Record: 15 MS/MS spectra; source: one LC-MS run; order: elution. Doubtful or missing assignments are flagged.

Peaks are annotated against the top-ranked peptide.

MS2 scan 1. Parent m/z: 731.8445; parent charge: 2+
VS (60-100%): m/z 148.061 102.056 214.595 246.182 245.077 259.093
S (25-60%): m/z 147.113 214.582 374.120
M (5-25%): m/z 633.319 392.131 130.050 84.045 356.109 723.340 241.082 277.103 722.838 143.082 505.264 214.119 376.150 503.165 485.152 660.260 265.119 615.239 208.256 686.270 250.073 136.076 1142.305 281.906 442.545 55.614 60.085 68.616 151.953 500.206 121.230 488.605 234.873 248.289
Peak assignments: y1 at 147.113, y2 at 246.182, y5 at 505.264, y7 at 633.319, b5 at 660.260, b3-H2O at 376.150, a1 at 102.056, a2 at 265.119, prec-H2O(2+) at 722.838, prec-NH3(2+) at 723.340, E-H2O immonium at 84.045, Y immonium at 136.076
First choice: EYTEHAVGAGSDVK
Match confidence: very likely, 90%
Chemical formula: C62H95N17O24
Share of listed intensity explained: 32%
From protein: 2-isopropylmalate synthase (CNAG_05496, J9VZR6)

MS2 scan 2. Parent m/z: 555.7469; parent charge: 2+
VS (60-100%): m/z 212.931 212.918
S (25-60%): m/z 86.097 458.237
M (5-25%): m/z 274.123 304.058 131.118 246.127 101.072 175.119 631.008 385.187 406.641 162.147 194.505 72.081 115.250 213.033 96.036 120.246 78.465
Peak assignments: y1 at 175.119, y4 at 458.237, b2 at 274.123, a2 at 246.127, L/I immonium at 86.097
First choice: IC[Carbamidomethyl]SYEPGER
Match confidence: very likely, 90%
Chemical formula: C46H71N13O17S
Share of listed intensity explained: 26%
From protein: Protein-vacuolar targeting-related protein (CNAG_02107, J9VMK0)

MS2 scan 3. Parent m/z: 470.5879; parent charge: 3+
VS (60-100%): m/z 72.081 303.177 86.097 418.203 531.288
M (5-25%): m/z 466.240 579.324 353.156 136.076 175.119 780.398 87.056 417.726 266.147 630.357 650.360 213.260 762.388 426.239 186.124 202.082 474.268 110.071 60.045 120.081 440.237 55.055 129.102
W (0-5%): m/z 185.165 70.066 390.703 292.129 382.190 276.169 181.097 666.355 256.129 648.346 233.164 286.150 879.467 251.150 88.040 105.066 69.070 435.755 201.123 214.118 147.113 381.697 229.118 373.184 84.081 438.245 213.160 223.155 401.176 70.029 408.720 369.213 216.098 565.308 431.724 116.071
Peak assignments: y1 at 175.119, y2 at 303.177, y3 at 418.203, y4 at 531.288, y4(2+) at 266.147, y5 at 630.357, b2 at 216.098, b3 at 353.156, b4 at 466.240, b5 at 579.324, b6 at 666.355, b7 at 780.398, b7(2+) at 390.703, b8 at 879.467, b8(2+) at 440.237, y2-NH3 at 286.150, y3-NH3 at 401.176, b6-H2O at 648.346, b7-H2O at 762.388, b7-H2O(2+) at 381.697, b7-NH3(2+) at 382.190, b8-NH3(2+) at 431.724, a1 at 60.045, a4 at 438.245, VI-CO internal at 185.165, NV-CO internal at 186.124, LS internal at 201.123, SN internal at 202.082, VI internal at 213.160, NV internal at 214.118, HI-CO internal at 223.155, ID internal at 229.118, HI internal at 251.150, V immonium at 72.081, L/I immonium at 86.097, N immonium at 87.056, D immonium at 88.040, H immonium at 110.071
First choice: SQHILSNVIDQR
Match confidence: near certain, 99%
Chemical formula: C59H100N20O20
Share of listed intensity explained: 85%
From protein: Small subunit ribosomal protein S18 (CNAG_04883, J9VXH5)

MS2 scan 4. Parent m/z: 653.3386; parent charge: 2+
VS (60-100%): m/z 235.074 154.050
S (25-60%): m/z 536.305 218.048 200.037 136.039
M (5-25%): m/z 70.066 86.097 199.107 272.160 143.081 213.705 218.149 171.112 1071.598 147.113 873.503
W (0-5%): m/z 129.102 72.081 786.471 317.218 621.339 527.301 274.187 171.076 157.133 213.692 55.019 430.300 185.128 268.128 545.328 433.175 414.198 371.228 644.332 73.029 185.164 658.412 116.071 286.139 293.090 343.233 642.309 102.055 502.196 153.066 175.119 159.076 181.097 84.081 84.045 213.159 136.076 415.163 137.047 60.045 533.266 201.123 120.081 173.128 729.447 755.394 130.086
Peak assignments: y1 at 147.113, y2 at 218.149, y3 at 317.218, y4 at 430.300, y5 at 545.328, y6 at 658.412, y7 at 729.447, y8 at 786.471, y9 at 873.503, y11 at 1071.598, y11(2+) at 536.305, b2 at 235.074, b4 at 433.175, y1-H2O at 129.102, y1-NH3 at 130.086, y2-NH3 at 201.123, y11-H2O(2+) at 527.301, b2-CH4SO at 171.076, b3-CH4SO at 268.128, b4-H2O at 415.163, b5-H2O at 502.196, a1 at 60.045, prec-CH4SO(2+) at 621.339, prec-H2O(2+) at 644.332, AI-CO internal at 157.133, VA internal at 171.112, PT-H2O internal at 181.097, AI internal at 185.128, IV-CO internal at 185.164, PT internal at 199.107, IV internal at 213.159, PTS internal at 286.139, PTSGA internal at 414.198, P immonium at 70.066, V immonium at 72.081, K-NH3 immonium at 84.081, L/I immonium at 86.097
First choice: SM[Oxidation]PTSGAIDIVAK
Match confidence: near certain, 99%
Chemical formula: C55H96N14O20S
Share of listed intensity explained: 52%
From protein: phosphoglucomutase (alpha-D-glucose-1,6-bisphosphate-dependent) (CNAG_06313, J9W313)

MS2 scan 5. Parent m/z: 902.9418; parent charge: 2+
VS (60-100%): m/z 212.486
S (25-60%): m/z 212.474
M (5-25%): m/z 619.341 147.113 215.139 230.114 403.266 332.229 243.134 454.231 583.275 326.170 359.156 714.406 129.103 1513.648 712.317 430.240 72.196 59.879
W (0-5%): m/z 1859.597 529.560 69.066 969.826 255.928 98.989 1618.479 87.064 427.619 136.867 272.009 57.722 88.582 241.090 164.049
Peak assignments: y1 at 147.113, y3 at 332.229, y4 at 403.266, y6 at 619.341, b2 at 243.134, y1-H2O at 129.103, b3-H2O at 326.170, b4-H2O at 454.231, b5-H2O at 583.275, b6-H2O at 712.317, b14-NH3 at 1513.648, a2 at 215.139, TQE internal at 359.156
First choice: ELTQEEVDEISEAGKK
Match confidence: very likely, 90%
Chemical formula: C75H125N19O32
Share of listed intensity explained: 33%
From protein: Aldose reductase (CNAG_05521, J9VWX4)

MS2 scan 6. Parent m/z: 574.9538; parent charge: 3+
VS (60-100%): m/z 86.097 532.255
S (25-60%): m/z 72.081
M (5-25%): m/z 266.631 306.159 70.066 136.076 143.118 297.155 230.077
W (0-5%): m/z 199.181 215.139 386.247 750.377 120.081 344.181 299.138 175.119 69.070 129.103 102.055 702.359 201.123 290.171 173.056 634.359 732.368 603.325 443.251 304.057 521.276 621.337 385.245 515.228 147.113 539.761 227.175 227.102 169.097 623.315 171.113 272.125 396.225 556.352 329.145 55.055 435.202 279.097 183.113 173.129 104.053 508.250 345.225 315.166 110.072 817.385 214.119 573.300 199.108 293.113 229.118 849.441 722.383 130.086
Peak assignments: y1 at 175.119, y2 at 306.159, y3 at 435.202, y4 at 532.255, y4(2+) at 266.631, y6 at 702.359, y7 at 817.385, b5 at 508.250, b6 at 621.337, b7 at 750.377, b8 at 849.441, b11(2+) at 539.761, y4-NH3 at 515.228, b6-H2O at 603.325, b7-H2O at 732.368, a1 at 102.055, a2 at 215.139, a7 at 722.383, GI-CO internal at 143.118, GI internal at 171.113, GD internal at 173.056, PE-CO internal at 199.108, EV-CO internal at 201.123, PE internal at 227.102, EV internal at 229.118, GDG internal at 230.077, VGD internal at 272.125, VGDG internal at 329.145, P immonium at 70.066, V immonium at 72.081, L/I immonium at 86.097, M immonium at 104.053, H immonium at 110.072
First choice: EIAHGIEVGDGIPEMR
Match confidence: near certain, 99%
Chemical formula: C73H119N21O25S
Share of listed intensity explained: 79%
From protein: Sterol 24-C-methyltransferase (CNAG_03819, J9VNP9)

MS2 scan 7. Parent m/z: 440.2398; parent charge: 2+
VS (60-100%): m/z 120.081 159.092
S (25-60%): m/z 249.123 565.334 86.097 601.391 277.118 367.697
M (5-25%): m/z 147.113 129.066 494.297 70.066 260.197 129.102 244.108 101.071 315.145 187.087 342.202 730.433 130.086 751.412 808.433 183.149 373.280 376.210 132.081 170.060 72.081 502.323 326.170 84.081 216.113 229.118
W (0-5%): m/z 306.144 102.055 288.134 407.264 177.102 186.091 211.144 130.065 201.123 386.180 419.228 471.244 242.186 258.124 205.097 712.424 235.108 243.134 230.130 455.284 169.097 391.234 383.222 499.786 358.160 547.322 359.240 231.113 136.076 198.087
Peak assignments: y1 at 147.113, y2 at 260.197, y3 at 407.264, y4 at 494.297, y5 at 565.334, y6 at 751.412, y6(2+) at 376.210, y7 at 808.433, b2 at 129.066, b3 at 315.145, b4 at 386.180, y1-H2O at 129.102, y1-NH3 at 130.086, y2-H2O at 242.186, y5-H2O at 547.322, y6-NH3(2+) at 367.697, a2 at 101.071, GW-CO internal at 216.113, WA-CO internal at 230.130, SF internal at 235.108, GW internal at 244.108, WA internal at 258.124, ASF-H2O internal at 288.134, ASF internal at 306.144, ASFI internal at 419.228, K-NH3 immonium at 84.081, L/I immonium at 86.097, F immonium at 120.081, W immonium at 159.092
First choice: AGWASFIK
Match confidence: near certain, 99%
Chemical formula: C43H62N10O10
Share of listed intensity explained: 65%
From protein: Oxysterol binding protein (CNAG_06594, J9VTG0)
Likely interfering peptide: FEVELLK, 2+, precursor 439.26. Ions: b2 at 277.118, y3 at 373.280, y4 at 502.323, y5 at 601.391, y6 at 730.433

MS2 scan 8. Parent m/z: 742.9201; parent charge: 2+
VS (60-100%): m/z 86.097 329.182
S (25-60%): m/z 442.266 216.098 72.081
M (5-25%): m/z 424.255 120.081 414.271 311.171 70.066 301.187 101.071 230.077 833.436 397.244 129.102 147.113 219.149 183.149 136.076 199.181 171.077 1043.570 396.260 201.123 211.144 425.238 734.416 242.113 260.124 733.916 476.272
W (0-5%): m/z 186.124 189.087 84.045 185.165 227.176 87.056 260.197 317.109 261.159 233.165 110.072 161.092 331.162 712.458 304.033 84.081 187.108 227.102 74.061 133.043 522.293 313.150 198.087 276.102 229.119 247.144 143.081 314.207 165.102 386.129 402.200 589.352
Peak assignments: y1 at 147.113, y9 at 833.436, y11 at 1043.570, y11(2+) at 522.293, b2 at 216.098, b3 at 329.182, b4 at 442.266, y1-H2O at 129.102, b2-H2O at 198.087, b3-H2O at 311.171, b4-H2O at 424.255, b4-NH3 at 425.238, a1 at 101.071, a3 at 301.187, a4 at 414.271, prec-H2O(2+) at 733.916, IP-CO internal at 183.149, LI-CO internal at 199.181, SL internal at 201.123, IP internal at 211.144, LI internal at 227.176, PSG internal at 242.113, PSGA internal at 313.150, SLI internal at 314.207, P immonium at 70.066, Q-NH3 immonium at 84.045, K-NH3 immonium at 84.081, L/I immonium at 86.097, prec-H2O(2+)+i at 734.416
First choice: QSLIPIPSGASLSSK
Match confidence: very likely, 90%
Chemical formula: C65H113N17O22
Share of listed intensity explained: 69%
From protein: Regucalcin (CNAG_05379, J9VZC5)

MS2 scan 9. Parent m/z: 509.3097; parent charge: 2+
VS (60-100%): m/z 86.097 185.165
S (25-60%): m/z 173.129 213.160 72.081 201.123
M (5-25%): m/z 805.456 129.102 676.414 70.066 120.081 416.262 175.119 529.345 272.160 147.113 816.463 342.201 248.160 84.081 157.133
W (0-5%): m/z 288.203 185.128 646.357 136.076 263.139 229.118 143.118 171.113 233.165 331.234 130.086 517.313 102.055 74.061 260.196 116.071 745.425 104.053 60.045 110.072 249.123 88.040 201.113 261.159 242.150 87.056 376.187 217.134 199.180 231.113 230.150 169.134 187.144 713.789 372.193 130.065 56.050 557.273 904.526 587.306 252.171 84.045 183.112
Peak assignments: y1 at 175.119, y2 at 288.203, y3 at 416.262, y4 at 529.345, y5 at 676.414, y6 at 805.456, y7 at 904.526, b2 at 213.160, b3 at 342.201, a2 at 185.165, VE-CO internal at 201.123, VE internal at 229.118, FI-CO internal at 233.165, IQ internal at 242.150, FI internal at 261.159, VEF internal at 376.187, V immonium at 72.081, E-H2O immonium at 84.045, L/I immonium at 86.097, E immonium at 102.055, F immonium at 120.081
First choice: LVEFIQLR
Match confidence: near certain, 99%
Chemical formula: C48H80N12O12
Share of listed intensity explained: 65%
From protein: Uncharacterized protein (CNAG_06690, J9VNE3)

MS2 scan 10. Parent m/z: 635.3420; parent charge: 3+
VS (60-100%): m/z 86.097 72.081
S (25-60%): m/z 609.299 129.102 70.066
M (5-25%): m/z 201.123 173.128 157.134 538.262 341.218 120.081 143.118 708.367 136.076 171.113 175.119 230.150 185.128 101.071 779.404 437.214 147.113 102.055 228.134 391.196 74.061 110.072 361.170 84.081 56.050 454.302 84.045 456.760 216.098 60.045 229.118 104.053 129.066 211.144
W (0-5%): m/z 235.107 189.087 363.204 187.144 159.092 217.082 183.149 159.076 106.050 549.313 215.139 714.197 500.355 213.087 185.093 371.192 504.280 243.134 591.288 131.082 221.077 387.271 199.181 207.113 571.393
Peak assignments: y1 at 175.119, y3 at 437.214, y4 at 538.262, y5 at 609.299, y6 at 708.367, y7 at 779.404, b2 at 230.150, y5-H2O at 591.288, a1 at 74.061, SA-CO internal at 131.082, GL-CO internal at 143.118, LA-CO internal at 157.134, SA internal at 159.076, GL internal at 171.113, PL-CO internal at 183.149, LA internal at 185.128, ES-CO internal at 189.087, PL internal at 211.144, LE-CO internal at 215.139, ES internal at 217.082, LE internal at 243.134, GLAV internal at 341.218, S immonium at 60.045, P immonium at 70.066, V immonium at 72.081, E-H2O immonium at 84.045, K-NH3 immonium at 84.081, L/I immonium at 86.097, E immonium at 102.055, F immonium at 120.081
First choice: TKPLLESADGLAVATFDR
Match confidence: very likely, 90%
Chemical formula: C84H138N22O28
Share of listed intensity explained: 65%
From protein: Uncharacterized protein (CNAG_03677, J9VFP1)

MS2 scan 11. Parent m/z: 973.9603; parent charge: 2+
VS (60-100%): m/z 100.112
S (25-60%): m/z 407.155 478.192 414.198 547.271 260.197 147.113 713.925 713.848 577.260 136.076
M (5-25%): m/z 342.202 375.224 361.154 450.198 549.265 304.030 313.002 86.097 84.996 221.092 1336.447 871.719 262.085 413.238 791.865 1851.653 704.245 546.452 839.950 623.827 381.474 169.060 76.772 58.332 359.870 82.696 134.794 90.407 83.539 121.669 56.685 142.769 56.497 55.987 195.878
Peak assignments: y1 at 147.113, y2 at 260.197, y3 at 375.224, y5 at 547.271, b2 at 221.092, b4 at 407.155, b5 at 478.192, b6 at 577.260, a5 at 450.198, a6 at 549.265, L/I immonium at 86.097, Y immonium at 136.076
First choice: YGADAVSYQFAQVGDDLK
Match confidence: very likely, 90%
Chemical formula: C87H127N21O30
Share of listed intensity explained: 36%
From protein: VWFA domain-containing protein (CNAG_02585, J9VI43)

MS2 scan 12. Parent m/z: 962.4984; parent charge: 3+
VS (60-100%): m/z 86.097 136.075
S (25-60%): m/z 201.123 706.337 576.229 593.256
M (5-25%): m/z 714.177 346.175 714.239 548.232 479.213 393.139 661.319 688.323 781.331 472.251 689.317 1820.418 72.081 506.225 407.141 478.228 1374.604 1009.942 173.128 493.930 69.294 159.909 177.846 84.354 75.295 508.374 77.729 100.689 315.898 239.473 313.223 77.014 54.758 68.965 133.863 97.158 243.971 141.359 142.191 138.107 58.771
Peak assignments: y4 at 472.251, y6 at 688.323, b2 at 201.123, b4 at 479.213, b5 at 593.256, b6 at 706.337, b3-H2O at 346.175, b5-NH3 at 576.229, b6-NH3 at 689.317, a2 at 173.128, YDN internal at 393.139, YDNI internal at 506.225, V immonium at 72.081, L/I immonium at 86.097, Y immonium at 136.075
First choice: LSYDNIPSVVFSHPTIGSIGLSEPEAR
Match confidence: toss-up, 60%
Competing matches: something unlisted (toss-up, 40%)

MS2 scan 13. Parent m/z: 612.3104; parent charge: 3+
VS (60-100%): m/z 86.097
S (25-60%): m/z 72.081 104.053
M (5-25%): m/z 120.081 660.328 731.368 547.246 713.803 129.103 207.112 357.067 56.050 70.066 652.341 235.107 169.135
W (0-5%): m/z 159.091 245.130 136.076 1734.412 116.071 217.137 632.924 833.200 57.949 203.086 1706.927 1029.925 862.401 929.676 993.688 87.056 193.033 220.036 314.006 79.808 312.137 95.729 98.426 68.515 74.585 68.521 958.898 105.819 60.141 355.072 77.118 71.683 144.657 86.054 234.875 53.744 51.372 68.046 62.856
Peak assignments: y5 at 547.246, y6 at 660.328, y7 at 731.368, y8 at 862.401, b2 at 235.107, y1-H2O at 129.103, a2 at 207.112, MA internal at 203.086, LM-CO internal at 217.137, LM internal at 245.130, P immonium at 70.066, V immonium at 72.081, L/I immonium at 86.097, N immonium at 87.056, M immonium at 104.053, F immonium at 120.081, W immonium at 159.091
First choice: FSWSPVGVLMALNNDGK
Match confidence: very likely, 90%
Chemical formula: C83H127N21O24S
Share of listed intensity explained: 66%
From protein: Spermidine synthase (CNAG_03476, J9VTF4)

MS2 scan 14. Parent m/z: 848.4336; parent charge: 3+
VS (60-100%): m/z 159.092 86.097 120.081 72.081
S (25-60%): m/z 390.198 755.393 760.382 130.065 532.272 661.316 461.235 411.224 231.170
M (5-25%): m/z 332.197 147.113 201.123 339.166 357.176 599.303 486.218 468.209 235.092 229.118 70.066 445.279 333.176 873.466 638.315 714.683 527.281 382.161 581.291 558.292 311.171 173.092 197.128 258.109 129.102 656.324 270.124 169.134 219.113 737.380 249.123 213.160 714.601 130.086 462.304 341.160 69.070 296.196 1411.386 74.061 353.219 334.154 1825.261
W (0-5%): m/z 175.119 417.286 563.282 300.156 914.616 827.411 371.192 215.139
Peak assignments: y1 at 147.113, y1(2+) at 74.061, y3 at 333.176, y4 at 390.198, y5 at 461.235, y6 at 532.272, y7 at 661.316, y8 at 760.382, y9 at 873.466, b2 at 229.118, b4 at 357.176, b5 at 486.218, b6 at 599.303, b7 at 656.324, b8 at 755.393, y1-H2O at 129.102, y1-NH3 at 130.086, b4-H2O at 339.166, b5-H2O at 468.209, b6-H2O at 581.291, b7-H2O at 638.315, b8-H2O at 737.380, a2 at 201.123, VP-CO internal at 169.134, TA internal at 173.092, VP internal at 197.128, IV internal at 213.160, GAE internal at 258.109, VPV internal at 296.196, ELG internal at 300.156, FW internal at 334.154, GVPV internal at 353.219, GAEL internal at 371.192, PVVD internal at 411.224, PVVDF internal at 558.292, P immonium at 70.066, V immonium at 72.081, L/I immonium at 86.097, F immonium at 120.081, W immonium at 159.092
First choice: EVGAELGVPVVDFWTAIVEAAGGEK
Match confidence: very likely, 90%
Chemical formula: C116H179N27O37
Share of listed intensity explained: 79%
From protein: GDSL Lipase/Acylhydrolase (CNAG_05504, J9W1R8)

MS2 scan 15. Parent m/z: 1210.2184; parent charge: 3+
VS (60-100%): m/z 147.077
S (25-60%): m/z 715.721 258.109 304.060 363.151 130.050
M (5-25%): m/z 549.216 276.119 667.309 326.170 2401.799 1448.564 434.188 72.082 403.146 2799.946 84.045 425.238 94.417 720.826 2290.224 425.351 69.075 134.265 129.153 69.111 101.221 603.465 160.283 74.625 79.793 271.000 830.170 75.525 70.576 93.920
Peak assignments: y1 at 147.077, y2 at 276.119, y3 at 363.151, y4 at 434.188, y5 at 549.216, b5 at 667.309, y1-NH3 at 130.050, y2-H2O at 258.109, PDL internal at 326.170, DASE internal at 403.146, EVVP internal at 425.238, V immonium at 72.082, E-H2O immonium at 84.045
First choice: YEQVFGENPNEVVPDLVMNSFGDLAMLADASEQ
Match confidence: toss-up, 60%
Competing matches: something unlisted (toss-up, 40%)

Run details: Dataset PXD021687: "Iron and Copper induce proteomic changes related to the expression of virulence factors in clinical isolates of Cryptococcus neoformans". In terms of species, the sample is from Cryptococcus neoformans VNI. Cells were broken by bead beating in lysis buffer and the cytoplasmic extract was cleaned on a concentrator gel. Proteins were reduced, alkylated and digested in-gel with trypsin. Label-free nanoLC-MS/MS was run on an EASY-nLC1000 with a Q Exactive HF. Cleaved with trypsin. Acquisition instrument: Q Exactive HF.